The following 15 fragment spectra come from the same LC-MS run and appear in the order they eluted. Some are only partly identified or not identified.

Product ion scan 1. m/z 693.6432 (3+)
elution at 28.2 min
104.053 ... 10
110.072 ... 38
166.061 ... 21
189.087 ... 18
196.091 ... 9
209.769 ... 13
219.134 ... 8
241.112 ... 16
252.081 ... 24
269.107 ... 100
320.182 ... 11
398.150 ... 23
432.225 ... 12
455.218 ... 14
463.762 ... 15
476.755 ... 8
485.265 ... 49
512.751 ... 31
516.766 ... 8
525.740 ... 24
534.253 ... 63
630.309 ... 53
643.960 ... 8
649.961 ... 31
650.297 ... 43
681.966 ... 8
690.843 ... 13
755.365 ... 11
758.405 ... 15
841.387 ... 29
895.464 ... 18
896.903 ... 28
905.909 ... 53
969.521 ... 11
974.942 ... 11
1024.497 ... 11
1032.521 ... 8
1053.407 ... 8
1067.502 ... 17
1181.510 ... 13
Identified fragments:
104.053  imm. M
110.072  imm. H
241.112  a2
269.107  b2
398.150  b3
516.766  y10(2+)
630.309  y7
649.961  y19(3+)
650.297  y19(3+) isotope
690.843  y14(2+)
755.365  y15(2+)
758.405  y8
841.387  y17(2+)
895.464  y9
896.903  y18-H2O(2+)
905.909  y18(2+)
1032.521  y10
Top candidate: MHEGDEGPGHHHKPGLGEGT
Match probability: 0.90
Alternative assignments: none
Monoisotopic mass: 2077.9024 Da | Precursor error: +2.6 ppm | Share of listed intensity explained: 55% | Source protein: Protein S100-A9 (S100A9, P06702) | Order not fixed by the main ion series: G4-D5, G7-H10, P14-T20

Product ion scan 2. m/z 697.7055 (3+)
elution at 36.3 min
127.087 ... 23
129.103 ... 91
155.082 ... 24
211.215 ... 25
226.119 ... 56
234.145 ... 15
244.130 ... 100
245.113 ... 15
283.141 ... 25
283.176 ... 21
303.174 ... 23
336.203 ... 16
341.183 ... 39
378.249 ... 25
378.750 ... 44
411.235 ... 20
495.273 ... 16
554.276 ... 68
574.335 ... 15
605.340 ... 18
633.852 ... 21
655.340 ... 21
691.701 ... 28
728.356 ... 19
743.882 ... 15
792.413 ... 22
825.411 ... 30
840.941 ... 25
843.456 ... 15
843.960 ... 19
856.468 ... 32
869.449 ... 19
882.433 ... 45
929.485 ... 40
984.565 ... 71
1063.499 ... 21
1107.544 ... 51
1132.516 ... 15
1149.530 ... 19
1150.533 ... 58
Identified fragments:
127.087  GP-CO internal
155.082  GP internal
226.119  PQ internal
234.145  y2
244.130  DK internal
283.141  PQG internal
283.176  PGK internal
303.174  b6(2+)
336.203  b3-H2O
411.235  b4
554.276  y11(2+)
574.335  PPPPGK internal
605.340  b6
633.852  b13(2+)
691.701  precursor-H2O(3+)
728.356  y7
743.882  y15(2+)
792.413  y16(2+)
825.411  y8
840.941  y17(2+)
843.456  b17(2+)
843.960  b17(2+) isotope
856.468  b9
869.449  y18(2+)
882.433  y9
929.485  b19(2+)
984.565  b10
1107.544  y11
Top candidate: KPQGPPPPGKPQGPPPQGDKS
Match probability: 0.99
Alternative assignments: none
Monoisotopic mass: 2090.0909 Da | Precursor error: +1.8 ppm | Share of listed intensity explained: 69% | Order not fixed by the main ion series: K1-Q3, P7-G9, P11-Q12, P15-Q17, G18-D19, K20-S21

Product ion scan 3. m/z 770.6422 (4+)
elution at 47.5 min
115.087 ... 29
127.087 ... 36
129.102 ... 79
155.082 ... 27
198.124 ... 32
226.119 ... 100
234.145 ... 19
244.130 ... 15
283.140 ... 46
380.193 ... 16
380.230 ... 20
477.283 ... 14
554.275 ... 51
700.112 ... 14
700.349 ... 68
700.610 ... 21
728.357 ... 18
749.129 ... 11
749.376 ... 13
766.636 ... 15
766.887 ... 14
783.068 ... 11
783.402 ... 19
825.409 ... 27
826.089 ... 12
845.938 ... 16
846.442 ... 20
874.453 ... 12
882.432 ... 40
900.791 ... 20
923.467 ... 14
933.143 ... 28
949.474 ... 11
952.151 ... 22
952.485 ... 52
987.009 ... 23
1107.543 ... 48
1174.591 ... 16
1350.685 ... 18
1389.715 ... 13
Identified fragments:
127.087  GP-CO internal
155.082  GP internal
198.124  a2
226.119  b2
234.145  y2
244.130  DK internal
283.140  b3
380.193  b4
380.230  PPGK internal
477.283  PPPGK internal
554.275  y11(2+)
700.112  y28(4+)
700.349  b14(2+)
728.357  y7
783.068  y24(3+)
783.402  y16-H2O(2+)
825.409  y8
882.432  y9
900.791  y27(3+)
933.143  y28(3+)
949.474  b29(3+)
952.151  y29(3+)
952.485  y29(3+) isotope
987.009  b20(2+)
1107.543  y11
1350.685  y27(2+)
1389.715  y14
Top candidate: PQGPPQQGGNRPQGPPPPGKPQGPPPQGDKS
Match probability: 0.90
Alternative assignments: none
Monoisotopic mass: 3078.5384 Da | Precursor error: +0.4 ppm | Share of listed intensity explained: 75% | Source protein: Basic salivary proline-rich protein 1 (PRB1, P04280) | Order not fixed by the main ion series: P1-Q2, P5-Q7, G8-G14, P18-K20, P21-Q22, P25-D29, K30-S31

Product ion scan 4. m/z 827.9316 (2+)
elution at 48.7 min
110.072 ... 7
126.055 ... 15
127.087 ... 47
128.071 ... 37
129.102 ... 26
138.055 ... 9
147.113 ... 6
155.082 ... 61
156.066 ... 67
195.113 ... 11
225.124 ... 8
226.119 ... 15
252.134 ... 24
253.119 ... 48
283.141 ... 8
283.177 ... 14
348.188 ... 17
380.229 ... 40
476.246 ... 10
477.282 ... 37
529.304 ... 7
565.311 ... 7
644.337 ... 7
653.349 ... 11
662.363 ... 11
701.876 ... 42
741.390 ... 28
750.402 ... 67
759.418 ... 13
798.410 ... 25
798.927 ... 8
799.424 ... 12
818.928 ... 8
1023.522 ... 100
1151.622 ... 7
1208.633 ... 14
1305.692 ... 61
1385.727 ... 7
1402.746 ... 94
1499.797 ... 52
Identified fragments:
127.087  a2
129.102  y1-H2O
147.113  y1
155.082  b2
195.113  PP internal
226.119  PQ internal
252.134  b3
283.141  PQG internal
283.177  PGK internal
348.188  y4
380.229  PPGK internal
476.246  y5
477.282  PPPGK internal
565.311  PGKPQG internal
644.337  y7
653.349  y14(2+)
701.876  y15(2+)
741.390  y8
750.402  y16(2+)
798.410  y9
798.927  y17(2+)
799.424  y17(2+) isotope
818.928  precursor-NH3(2+)
1023.522  y11
1151.622  y12
1208.633  y13
1305.692  y14
1385.727  y15-NH3
1402.746  y15
1499.797  y16
Top candidate: GPPPPGKPQGPPAQGGSK isolated at M+1
Match probability: 0.90
Alternative assignments: none
Monoisotopic mass: 1652.8635 Da | Share of listed intensity explained: 79% | Source protein: Basic salivary proline-rich protein 1 (PRB1, P04280) | Order not fixed by the main ion series: P8-Q9, P12-A13, G15-S17

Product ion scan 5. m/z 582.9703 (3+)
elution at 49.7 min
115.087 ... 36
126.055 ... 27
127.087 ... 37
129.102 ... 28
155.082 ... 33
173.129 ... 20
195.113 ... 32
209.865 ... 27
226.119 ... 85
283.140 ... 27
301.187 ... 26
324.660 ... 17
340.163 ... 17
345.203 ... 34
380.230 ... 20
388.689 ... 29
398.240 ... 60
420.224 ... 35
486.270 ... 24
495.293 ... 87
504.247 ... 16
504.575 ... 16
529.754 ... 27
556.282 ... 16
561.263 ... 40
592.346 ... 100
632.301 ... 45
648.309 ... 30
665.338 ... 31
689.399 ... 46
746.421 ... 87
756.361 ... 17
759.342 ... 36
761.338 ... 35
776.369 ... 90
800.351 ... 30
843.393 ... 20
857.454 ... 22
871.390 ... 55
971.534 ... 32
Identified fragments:
127.087  GP-CO internal
129.102  y1-H2O
155.082  GP internal
195.113  b2
226.119  PQ internal
283.140  PQG internal
301.187  y3
340.163  NQP internal
345.203  y7(2+)
380.230  y4-H2O
398.240  y4
420.224  b4
486.270  y10(2+)
495.293  y5
592.346  y6
648.309  b7
689.399  y7
746.421  y8
759.342  b8-NH3
776.369  b8
857.454  y9-NH3
971.534  y10
Top candidate: PPPQGGNQPQGPPPPPGK
Match probability: 0.99
Alternative assignments: none
Monoisotopic mass: 1745.8849 Da | Precursor error: +2.4 ppm | Share of listed intensity explained: 66% | Order not fixed by the main ion series: P3-Q4, G5-N7, P9-Q10, P16-K18

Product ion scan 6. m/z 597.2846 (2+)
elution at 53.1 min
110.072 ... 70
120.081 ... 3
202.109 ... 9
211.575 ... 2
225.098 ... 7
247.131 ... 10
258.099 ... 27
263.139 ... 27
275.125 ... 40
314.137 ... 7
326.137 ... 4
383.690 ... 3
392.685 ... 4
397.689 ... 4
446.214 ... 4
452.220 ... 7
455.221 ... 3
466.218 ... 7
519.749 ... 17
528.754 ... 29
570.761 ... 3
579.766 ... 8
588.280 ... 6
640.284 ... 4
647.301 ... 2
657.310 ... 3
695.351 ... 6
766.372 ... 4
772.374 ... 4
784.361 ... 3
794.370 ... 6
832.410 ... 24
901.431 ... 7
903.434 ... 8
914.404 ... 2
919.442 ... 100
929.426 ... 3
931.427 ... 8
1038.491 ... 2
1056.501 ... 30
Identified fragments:
110.072  imm. H
120.081  imm. F
225.098  HS internal
247.131  a2
263.139  y2
275.125  b2
392.685  b6(2+)
466.218  b7(2+)
519.749  y8-H2O(2+)
528.754  y8(2+)
588.280  precursor-H2O(2+)
695.351  y5
784.361  b6
832.410  y6
901.431  y7-H2O
903.434  a7
914.404  b7-NH3
919.442  y7
931.427  b7
1038.491  y8-H2O
1056.501  y8
Top candidate: HHSHREFPF
Match probability: 0.99
Alternative assignments: none
Monoisotopic mass: 1192.5526 Da | Precursor error: +1.7 ppm | Share of listed intensity explained: 79% | Source protein: Histatin-1 (HTN1, P15515) | Order not fixed by the main ion series: R5-E6, P8-F9

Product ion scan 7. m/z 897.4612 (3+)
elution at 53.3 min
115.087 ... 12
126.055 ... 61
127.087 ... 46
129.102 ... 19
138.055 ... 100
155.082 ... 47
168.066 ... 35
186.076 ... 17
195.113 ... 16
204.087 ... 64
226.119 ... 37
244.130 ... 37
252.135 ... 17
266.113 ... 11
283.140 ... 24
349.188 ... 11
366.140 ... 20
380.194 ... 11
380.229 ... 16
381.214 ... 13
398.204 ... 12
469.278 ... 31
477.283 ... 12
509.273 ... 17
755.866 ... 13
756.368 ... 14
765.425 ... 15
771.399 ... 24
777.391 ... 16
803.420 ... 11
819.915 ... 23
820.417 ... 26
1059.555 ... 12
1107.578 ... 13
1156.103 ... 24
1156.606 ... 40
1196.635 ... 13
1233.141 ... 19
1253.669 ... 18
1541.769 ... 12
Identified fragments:
226.119  b2
252.135  GPP internal
266.113  b3-NH3
283.140  b3
349.188  GPPP internal
380.194  b4
380.229  PPGK internal
398.204  y4
477.283  PPPGK internal
777.391  y8
803.420  y25(3+)
1059.555  y11
1107.578  y23(2+)
1156.103  y24(2+)
1156.606  y12
1233.141  y26(2+)
1253.669  y13
Top candidate: PQGPPPQGGNKPQGPPPPGKPQGPPPQG
Match probability: 0.90
Alternative assignments: none
Monoisotopic mass: 2689.3725 Da | Precursor error: -4.0 ppm | Share of listed intensity explained: 31% | Order not fixed by the main ion series: P1-Q2, P6-P15, P18-K20, P21-P24, P25-G28

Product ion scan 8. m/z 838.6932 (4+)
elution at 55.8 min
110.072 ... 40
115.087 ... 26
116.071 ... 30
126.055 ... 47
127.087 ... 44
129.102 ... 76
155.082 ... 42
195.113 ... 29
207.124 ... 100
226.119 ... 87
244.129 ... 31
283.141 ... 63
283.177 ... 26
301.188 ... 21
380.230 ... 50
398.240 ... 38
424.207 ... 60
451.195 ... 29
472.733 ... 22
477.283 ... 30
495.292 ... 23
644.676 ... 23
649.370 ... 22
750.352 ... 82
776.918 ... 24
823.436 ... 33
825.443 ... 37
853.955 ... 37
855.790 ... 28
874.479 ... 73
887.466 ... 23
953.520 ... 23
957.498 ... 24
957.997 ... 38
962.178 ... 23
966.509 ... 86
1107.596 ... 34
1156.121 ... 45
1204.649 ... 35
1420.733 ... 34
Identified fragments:
127.087  GP-CO internal
129.102  y1-H2O
155.082  GP internal
195.113  PP internal
226.119  PQ internal
283.141  b6(2+)
283.177  y3-H2O
301.188  y3
380.230  y4-H2O
398.240  y4
424.207  b9(2+)
451.195  b5-NH3
472.733  b10(2+)
477.283  PPPGK internal
495.292  y5
644.676  y20(3+)
649.370  y7
750.352  b8
776.918  y16(2+)
825.443  y17(2+)
853.955  y18(2+)
874.479  y9
957.997  y20-NH3(2+)
962.178  y30(3+)
966.509  y20(2+)
1107.596  y23(2+)
1156.121  y24(2+)
1204.649  y25(2+)
1420.733  b15
Top candidate: [Gln->pyro-Glu]-QGGNKPQGPPPPPGKPQGPPPQGGNKPQGPPPPGK
Match probability: 0.90
Alternative assignments: none
Monoisotopic mass: 3350.7272 Da | Precursor error: +4.9 ppm | Share of listed intensity explained: 75% | Source protein: Basic salivary proline-rich protein 1 (PRB1, P04280) | Order not fixed by the main ion series: Q1-K5, Q7-G8, P13-K15, P16-Q17, P20-K26, P27-Q28, G29-P30, P33-K35

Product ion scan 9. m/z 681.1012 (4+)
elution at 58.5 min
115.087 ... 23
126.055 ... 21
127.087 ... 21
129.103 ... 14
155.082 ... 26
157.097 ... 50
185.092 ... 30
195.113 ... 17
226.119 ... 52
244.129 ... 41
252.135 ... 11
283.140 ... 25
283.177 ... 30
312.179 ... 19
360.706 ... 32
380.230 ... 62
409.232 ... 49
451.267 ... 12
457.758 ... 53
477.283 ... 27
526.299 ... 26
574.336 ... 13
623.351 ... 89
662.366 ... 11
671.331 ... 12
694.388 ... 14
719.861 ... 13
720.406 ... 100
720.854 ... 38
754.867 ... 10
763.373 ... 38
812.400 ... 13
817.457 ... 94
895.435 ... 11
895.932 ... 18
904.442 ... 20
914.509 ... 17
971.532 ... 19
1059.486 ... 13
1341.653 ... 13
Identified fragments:
127.087  PG-CO internal
155.082  PG internal
157.097  a2
185.092  b2
195.113  PP internal
226.119  y2-H2O
244.129  y2
252.135  PPG internal
283.140  PQG internal
283.177  PGK internal
312.179  y6(2+)
360.706  y7(2+)
380.230  PPGK internal
409.232  y8(2+)
457.758  y9(2+)
477.283  PPGKP internal
526.299  y5
574.336  PPPPGK internal
623.351  y6
720.406  y7
754.867  b16-NH3(2+)
763.373  b16(2+)
817.457  y8
895.435  b19-H2O(2+)
895.932  b19-NH3(2+)
904.442  b19(2+)
914.509  y9
971.532  y10
Top candidate: SPPGKPQGPPPQGGN[Deamidated]QPQGPPPPPGKPQ
Match probability: 0.25
Alternative assignments: SPPGKPQGPPPQGGNQ[Deamidated]PQGPPPPPGKPQ (confidence 0.20); SPPGKPQGPPPQ[Deamidated]GGNQPQGPPPPPGKPQ (confidence 0.20); SPPGKPQ[Deamidated]GPPPQGGNQPQGPPPPPGKPQ (confidence 0.20)

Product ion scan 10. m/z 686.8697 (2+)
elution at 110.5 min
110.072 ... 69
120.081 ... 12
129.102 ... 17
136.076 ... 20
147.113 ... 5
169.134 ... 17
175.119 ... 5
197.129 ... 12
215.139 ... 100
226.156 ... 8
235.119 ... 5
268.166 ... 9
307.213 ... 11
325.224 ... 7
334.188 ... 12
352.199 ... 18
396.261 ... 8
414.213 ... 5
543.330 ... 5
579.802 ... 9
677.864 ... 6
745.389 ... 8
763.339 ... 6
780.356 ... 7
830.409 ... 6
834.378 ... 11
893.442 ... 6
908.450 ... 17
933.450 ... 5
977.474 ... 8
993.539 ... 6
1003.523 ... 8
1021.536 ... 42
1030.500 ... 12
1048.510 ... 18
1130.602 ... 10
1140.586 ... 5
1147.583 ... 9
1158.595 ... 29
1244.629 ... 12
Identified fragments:
110.072  imm. H
120.081  imm. F
136.076  imm. Y
197.129  y2-H2O
215.139  y2
226.156  b2
235.119  HP internal
268.166  PVA internal
307.213  b3-H2O
325.224  b3
334.188  y3-H2O
352.199  y3
396.261  b4
414.213  YIH internal
543.330  b5
579.802  b10(2+)
677.864  precursor-H2O(2+)
745.389  b7
830.409  y7
908.450  b8
977.474  y8
993.539  a9
1003.523  b9-H2O
1021.536  b9
1030.500  y9-H2O
1048.510  y9
1130.602  a10
1140.586  b10-H2O
1147.583  y10
1158.595  b10
1244.629  y11
Top candidate: KPVAFSDYIHPV
Match probability: 0.99
Alternative assignments: none
Monoisotopic mass: 1371.7187 Da | Precursor error: +4.5 ppm | Share of listed intensity explained: 87% | Source protein: Prothrombin (F2, P00734) | Order not fixed by the main ion series: S6-D7, P11-V12

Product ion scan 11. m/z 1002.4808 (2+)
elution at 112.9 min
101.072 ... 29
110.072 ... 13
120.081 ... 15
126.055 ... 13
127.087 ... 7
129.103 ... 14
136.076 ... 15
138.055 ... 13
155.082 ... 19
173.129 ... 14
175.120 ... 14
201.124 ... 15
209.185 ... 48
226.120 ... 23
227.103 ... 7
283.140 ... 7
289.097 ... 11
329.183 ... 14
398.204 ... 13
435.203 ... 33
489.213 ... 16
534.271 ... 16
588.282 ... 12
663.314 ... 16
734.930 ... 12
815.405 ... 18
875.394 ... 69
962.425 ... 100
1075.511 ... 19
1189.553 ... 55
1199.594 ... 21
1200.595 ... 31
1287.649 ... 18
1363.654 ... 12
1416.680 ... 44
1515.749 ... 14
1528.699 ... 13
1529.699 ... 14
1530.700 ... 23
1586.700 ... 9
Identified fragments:
101.072  imm. Q
129.103  y1-H2O
173.129  a2
201.124  b2
289.097  QC[Carbamidomethyl] internal
329.183  b3
435.203  y3
489.213  b4
534.271  y4
588.282  b5
663.314  y5
815.405  b7
875.394  y7
962.425  y8
1075.511  y9
1189.553  y10
1416.680  y12
1515.749  y13
Top candidate: SLQC[Carbamidomethyl]VNINISPDEVC[Carbamidomethyl]QK
Match probability: 0.99
Alternative assignments: none
Monoisotopic mass: 2002.9452 Da | Precursor error: +0.9 ppm | Share of listed intensity explained: 59% | Source protein: Kallikrein-14 (KLK14, Q9P0G3) | Order not fixed by the main ion series: S1-L2, N6-I7, P11-D12, C15-K17

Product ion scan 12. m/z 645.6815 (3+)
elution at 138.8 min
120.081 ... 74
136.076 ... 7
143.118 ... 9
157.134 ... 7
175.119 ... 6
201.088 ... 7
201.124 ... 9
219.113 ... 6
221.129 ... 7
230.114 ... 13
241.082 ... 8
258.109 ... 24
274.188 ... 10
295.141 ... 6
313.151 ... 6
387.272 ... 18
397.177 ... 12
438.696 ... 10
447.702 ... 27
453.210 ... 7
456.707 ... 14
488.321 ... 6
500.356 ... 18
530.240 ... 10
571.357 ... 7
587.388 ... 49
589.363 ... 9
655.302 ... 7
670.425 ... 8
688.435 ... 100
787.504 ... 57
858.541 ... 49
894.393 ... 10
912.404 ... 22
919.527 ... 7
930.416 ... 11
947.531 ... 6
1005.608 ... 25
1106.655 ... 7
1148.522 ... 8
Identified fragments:
120.081  imm. F
201.124  VT internal
219.113  FA internal
230.114  a2
241.082  b2-NH3
258.109  b2
274.188  y2
295.141  PSQ-H2O internal
313.151  PSQ internal
387.272  y3
500.356  y4
587.388  y5
670.425  y6-H2O
688.435  y6
787.504  y7
858.541  y8
912.404  b9-H2O
930.416  b9
1005.608  y9
1106.655  y10
1148.522  b11
Top candidate: QEPSQGTTTFAVTSILRV
Match probability: 0.99
Alternative assignments: none
Monoisotopic mass: 1934.0109 Da | Precursor error: +6.1 ppm | Share of listed intensity explained: 75% | Source protein: Immunoglobulin heavy constant alpha 1 (IGHA1, P01876) | Order not fixed by the main ion series: Q1-E2, P3-T8, R17-V18

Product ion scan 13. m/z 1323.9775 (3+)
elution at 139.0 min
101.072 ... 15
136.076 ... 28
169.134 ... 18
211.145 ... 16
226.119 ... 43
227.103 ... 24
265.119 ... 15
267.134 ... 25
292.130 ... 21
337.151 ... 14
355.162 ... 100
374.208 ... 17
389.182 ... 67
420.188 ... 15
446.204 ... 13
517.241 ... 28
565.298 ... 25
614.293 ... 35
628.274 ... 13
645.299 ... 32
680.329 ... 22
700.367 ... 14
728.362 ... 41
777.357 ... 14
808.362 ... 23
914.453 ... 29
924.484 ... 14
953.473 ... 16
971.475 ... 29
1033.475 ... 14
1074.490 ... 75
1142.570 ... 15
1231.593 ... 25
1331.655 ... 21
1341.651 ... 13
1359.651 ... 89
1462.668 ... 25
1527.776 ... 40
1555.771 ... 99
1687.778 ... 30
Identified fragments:
101.072  imm. Q
136.076  imm. Y
211.145  PL internal
226.119  QP internal
227.103  PE internal
265.119  YT internal
267.134  y2
292.130  YQ internal
337.151  PEQ-H2O internal
355.162  PEQ internal
374.208  PLY internal
389.182  PYQ internal
420.188  QYQ internal
446.204  GPYQ internal
517.241  QPYQ internal
565.298  PEQPL internal
614.293  PQPYQ internal
645.299  PQYQQ internal
680.329  b12(2+)
728.362  PEQPLY internal
777.357  PYQPQY internal
808.362  PQYQQY internal
914.453  b8
953.473  b9-H2O
971.475  b9
1074.490  y8
1231.593  b11
1331.655  a12
1341.651  b12-H2O
1359.651  b12
1462.668  y11
1527.776  a14
1555.771  b14
1687.778  y13
Top candidate: IGRFGYGYGPYQPVPEQPLYPQPYQPQYQQYTF
Match probability: 0.90
Alternative assignments: none
Monoisotopic mass: 3968.8839 Da | Precursor error: +6.7 ppm | Share of listed intensity explained: 93% | Source protein: Statherin (STATH, P02808) | Order not fixed by the main ion series: I1-Y8, P10-Y11, P13-V14, P15-Y20, P21-Q22, P23-Q25, P26-Y31, T32-F33

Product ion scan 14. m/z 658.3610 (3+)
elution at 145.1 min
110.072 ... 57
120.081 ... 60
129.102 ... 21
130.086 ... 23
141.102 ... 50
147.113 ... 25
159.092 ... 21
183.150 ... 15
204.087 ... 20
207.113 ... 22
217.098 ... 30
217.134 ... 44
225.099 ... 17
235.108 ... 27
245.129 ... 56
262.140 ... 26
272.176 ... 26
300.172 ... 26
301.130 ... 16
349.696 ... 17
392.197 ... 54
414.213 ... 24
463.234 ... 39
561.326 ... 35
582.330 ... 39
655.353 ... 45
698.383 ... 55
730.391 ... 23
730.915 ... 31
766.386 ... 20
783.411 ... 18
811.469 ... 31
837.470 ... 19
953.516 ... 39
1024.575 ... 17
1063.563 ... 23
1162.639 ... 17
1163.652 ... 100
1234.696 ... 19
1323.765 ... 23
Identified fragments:
110.072  imm. H
120.081  imm. F
129.102  y1-H2O
130.086  y1-NH3
147.113  y1
207.113  a2
217.098  b2-H2O
217.134  PF-CO internal
235.108  b2
245.129  PF internal
392.197  PFF internal
463.234  PFFA internal
582.330  y11(2+)
655.353  y6
766.386  y7-NH3
783.411  y7
953.516  y9
1163.652  y11
1234.696  y12
Top candidate: FSLPFFAPLGLQGSINHK
Match probability: 0.90
Alternative assignments: none
Monoisotopic mass: 1972.0571 Da | Precursor error: +2.1 ppm | Share of listed intensity explained: 58% | Source protein: Gasdermin-A (GSDMA, Q96QA5) | Order not fixed by the main ion series: F1-S2, L3-F6, P8-L9, G10-L11, G13-H17

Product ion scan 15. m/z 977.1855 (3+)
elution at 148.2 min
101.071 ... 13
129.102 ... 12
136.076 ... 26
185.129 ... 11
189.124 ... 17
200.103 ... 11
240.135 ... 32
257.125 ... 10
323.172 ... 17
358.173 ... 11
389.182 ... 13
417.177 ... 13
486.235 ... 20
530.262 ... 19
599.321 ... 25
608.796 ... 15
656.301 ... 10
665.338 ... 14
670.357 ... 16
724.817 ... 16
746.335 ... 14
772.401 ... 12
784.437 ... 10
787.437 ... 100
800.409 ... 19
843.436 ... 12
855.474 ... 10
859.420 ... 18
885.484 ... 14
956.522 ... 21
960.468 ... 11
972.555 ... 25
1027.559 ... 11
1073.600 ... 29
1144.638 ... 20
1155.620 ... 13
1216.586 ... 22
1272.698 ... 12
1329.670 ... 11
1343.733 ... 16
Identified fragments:
101.071  imm. Q
136.076  imm. Y
185.129  LA internal
189.124  y2
200.103  AQ internal
240.135  b3-H2O
257.125  QQ internal
323.172  PPQ internal
358.173  TQQ internal
389.182  PQY internal
417.177  PDGF internal
486.235  PPQY internal
530.262  PDGFL internal
599.321  PPQYI internal
656.301  b7-H2O
670.357  PPQYIA internal
787.437  y7
972.555  y9
1073.600  y10
1144.638  y11
1272.698  y12
1343.733  y13
Top candidate: ASVPDGFLSELTQQLAQATGKPPQYIAV
Match probability: 0.90
Alternative assignments: none
Monoisotopic mass: 2928.5233 Da | Precursor error: +3.9 ppm | Share of listed intensity explained: 65% | Source protein: Macrophage migration inhibitory factor (MIF, P14174) | Order not fixed by the main ion series: A1-L15, G20-K21, P22-I26, A27-V28

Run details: In terms of species, the sample is from Homo sapiens. Sample details: material: stimulated saliva; extract: LysC and trypsin digest; method: nano-LC C18 reversed phase, Q Exactive HF, top12 DDA HCD. Fragmented by HCD.